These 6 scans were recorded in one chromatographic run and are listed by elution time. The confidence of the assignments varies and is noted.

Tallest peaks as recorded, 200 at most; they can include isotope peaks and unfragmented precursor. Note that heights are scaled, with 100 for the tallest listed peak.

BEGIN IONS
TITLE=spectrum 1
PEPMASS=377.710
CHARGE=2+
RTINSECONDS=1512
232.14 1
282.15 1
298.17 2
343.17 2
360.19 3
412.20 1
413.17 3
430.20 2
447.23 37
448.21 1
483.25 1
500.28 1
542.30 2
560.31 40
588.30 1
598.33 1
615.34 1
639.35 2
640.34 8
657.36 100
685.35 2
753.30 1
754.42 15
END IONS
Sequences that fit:
1. PPLSQGR - firm, 99%
Modifications: none
Calculated mass: 753.4133 Da
Source protein: Laccase BP76 (A0A0S3AND7)
Measured neutral mass: 753.405 Da
Residues whose order the peaks leave open: G6-R7
Marked peaks: y6 at 657.36; y5 at 560.31; y4 at 447.23; precursor at 754.42; y6-17 at 640.34; y3 at 360.19; y4-17 at 430.20; y3-17 at 343.17; y6-18 at 639.35; y5-18 at 542.30; y2 at 232.14

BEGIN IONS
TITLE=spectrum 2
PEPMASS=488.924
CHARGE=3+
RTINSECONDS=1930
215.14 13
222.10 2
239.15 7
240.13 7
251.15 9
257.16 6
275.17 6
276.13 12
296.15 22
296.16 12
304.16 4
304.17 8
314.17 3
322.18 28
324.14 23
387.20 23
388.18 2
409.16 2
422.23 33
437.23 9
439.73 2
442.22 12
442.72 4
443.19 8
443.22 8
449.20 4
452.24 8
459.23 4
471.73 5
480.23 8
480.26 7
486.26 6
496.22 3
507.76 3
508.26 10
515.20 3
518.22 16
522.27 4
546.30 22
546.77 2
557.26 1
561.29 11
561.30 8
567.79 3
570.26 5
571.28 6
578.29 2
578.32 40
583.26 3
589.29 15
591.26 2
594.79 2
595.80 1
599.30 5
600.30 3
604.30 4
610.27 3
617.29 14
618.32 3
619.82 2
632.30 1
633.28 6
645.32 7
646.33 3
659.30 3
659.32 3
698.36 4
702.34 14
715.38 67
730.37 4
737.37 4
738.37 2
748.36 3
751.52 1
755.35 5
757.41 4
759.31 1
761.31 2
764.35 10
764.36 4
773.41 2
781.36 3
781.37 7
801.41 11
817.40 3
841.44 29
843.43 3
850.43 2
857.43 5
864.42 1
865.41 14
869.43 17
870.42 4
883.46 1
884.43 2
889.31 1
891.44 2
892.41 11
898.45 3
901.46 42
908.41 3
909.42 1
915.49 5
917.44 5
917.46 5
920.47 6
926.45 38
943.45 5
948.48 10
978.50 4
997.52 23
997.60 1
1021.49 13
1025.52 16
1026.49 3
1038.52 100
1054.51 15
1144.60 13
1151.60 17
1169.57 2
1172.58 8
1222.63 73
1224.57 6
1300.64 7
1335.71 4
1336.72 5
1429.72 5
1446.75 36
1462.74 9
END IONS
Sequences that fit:
1. ELAIHWHGVFQK - firm, 99%
Modifications: none
Calculated mass: 1463.7674 Da
Source protein: Laccase BP76 (A0A0S3AND7)
Measured neutral mass: 1463.750 Da
Residues whose order the peaks leave open: G8-V9, Q11-K12
Marked peaks: y8 at 1038.52; y10 at 1222.63; y6 at 715.38; y7 at 901.46; y5 at 578.32; b8-18 at 926.45; y3 at 422.23; internal-AIH at 322.18; internal-HW at 324.14; b5-18 at 546.30; internal-HW-28 at 296.15; b7-18 at 869.43; y9 at 1151.60; b9-18 at 1025.52; internal-HWHG at 518.22; y8-17 at 1021.49; internal-FQ at 276.13; y5-17 at 561.29; internal-AIHW at 508.26; internal-IHW at 437.23; b10-18 at 1172.58; internal-WHGV at 480.23; b11-18 at 1300.64; y2-18 at 257.16; y2 at 275.17; y11+i at 1336.72; b9^2 at 522.27; internal-GVF at 304.16; y11 at 1335.71; y6-17 at 698.36; b3 at 314.17; y9-17^2 at 567.79; y7-17 at 884.43

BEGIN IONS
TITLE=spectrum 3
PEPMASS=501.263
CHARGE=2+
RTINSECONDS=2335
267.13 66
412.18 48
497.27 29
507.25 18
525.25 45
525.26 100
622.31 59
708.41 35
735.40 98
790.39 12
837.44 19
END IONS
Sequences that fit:
1. LPGQEPITF - speculative, 35%
Measured neutral mass: 1000.511 Da
Marked peaks: b5 at 525.26; b7 at 735.40; y2 at 267.13; b6 at 622.31; b5-18 at 507.25

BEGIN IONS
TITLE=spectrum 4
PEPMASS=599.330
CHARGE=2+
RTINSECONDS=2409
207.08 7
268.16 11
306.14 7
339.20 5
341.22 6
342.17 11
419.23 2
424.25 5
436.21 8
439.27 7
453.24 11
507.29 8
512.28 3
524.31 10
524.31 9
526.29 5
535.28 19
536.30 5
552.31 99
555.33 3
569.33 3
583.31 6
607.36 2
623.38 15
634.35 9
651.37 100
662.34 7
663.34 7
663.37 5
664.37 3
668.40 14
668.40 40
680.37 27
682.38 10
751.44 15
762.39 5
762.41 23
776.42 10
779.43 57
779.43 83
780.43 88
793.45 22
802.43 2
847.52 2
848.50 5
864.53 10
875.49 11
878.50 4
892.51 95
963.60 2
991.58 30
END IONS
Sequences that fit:
1. VPLGANVQIVMG - good, 85%
Modifications: none
Calculated mass: 1196.6587 Da
Source protein: Laccase BP76 (A0A0S3AND7)
Measured neutral mass: 1196.645 Da
Residues whose order the peaks leave open: V1-N6, M11-G12
Marked peaks: b7 at 651.37; b6 at 552.31; b9 at 892.51; b8 at 779.43; b10 at 991.58; b8-17 at 762.41; b6-17 at 535.28; a8 at 751.44; a7 at 623.38; internal-PLGAN at 453.24; internal-NVQ at 342.17; internal-PLG at 268.16; b9-17 at 875.49; a9 at 864.53; b7-17 at 634.35; a6 at 524.31; y3 at 306.14; y2 at 207.08; internal-PLGA at 339.20; y4 at 419.23

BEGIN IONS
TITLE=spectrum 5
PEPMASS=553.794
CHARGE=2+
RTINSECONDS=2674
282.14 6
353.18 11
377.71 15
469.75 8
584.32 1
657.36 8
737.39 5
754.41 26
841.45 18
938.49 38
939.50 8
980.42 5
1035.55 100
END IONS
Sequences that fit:
1. APPSPPLSQGR - firm, 99%
Modifications: none
Calculated mass: 1105.5880 Da
Source protein: Laccase BP76 (A0A0S3AND7)
Measured neutral mass: 1105.573 Da
Residues whose order the peaks leave open: P6-R11
Marked peaks: y10 at 1035.55; y9 at 938.49; y7 at 754.41; y8 at 841.45; y7^2 at 377.71; b4 at 353.18; y9^2 at 469.75; y6 at 657.36; y9+i at 939.50; internal-PPS at 282.14; y7-17 at 737.39

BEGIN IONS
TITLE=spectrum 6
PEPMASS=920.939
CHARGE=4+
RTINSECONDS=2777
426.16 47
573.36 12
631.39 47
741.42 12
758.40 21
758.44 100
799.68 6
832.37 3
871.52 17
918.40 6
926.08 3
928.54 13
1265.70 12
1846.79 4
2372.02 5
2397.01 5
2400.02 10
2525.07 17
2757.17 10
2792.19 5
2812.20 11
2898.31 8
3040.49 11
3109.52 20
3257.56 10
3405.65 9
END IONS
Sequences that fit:
1. YDFFANNEGTLYWHSHDGLQ[+0.9840]KLDGIQGSIVVR - speculative, 20%
2. YDFFAN[+0.9840]NEGTLYWHSHDGLQKLDGIQGSIVVR - speculative, 15%
3. YDFFANN[+0.9840]EGTLYWHSHDGLQKLDGIQGSIVVR - speculative, 15%
Measured neutral mass: 3679.727 Da
Marked peaks (first sequence): y7 at 758.44; b3 at 426.16; y8 at 871.52; b21 at 2525.07; y9 at 928.54; y5 at 573.36; y7-17 at 741.42; b23^3 at 918.40; b20^3 at 799.68; b24-18 at 2792.19; b20 at 2397.01

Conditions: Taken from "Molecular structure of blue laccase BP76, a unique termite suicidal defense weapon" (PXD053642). The analysed material came from Neocapritermes taracua. Sample conditions: material: purified blue laccase BP76 protein; extract: LysC and trypsin digest. Protein digestion was performed with trypsin. Spectrometer: timsTOF SCP.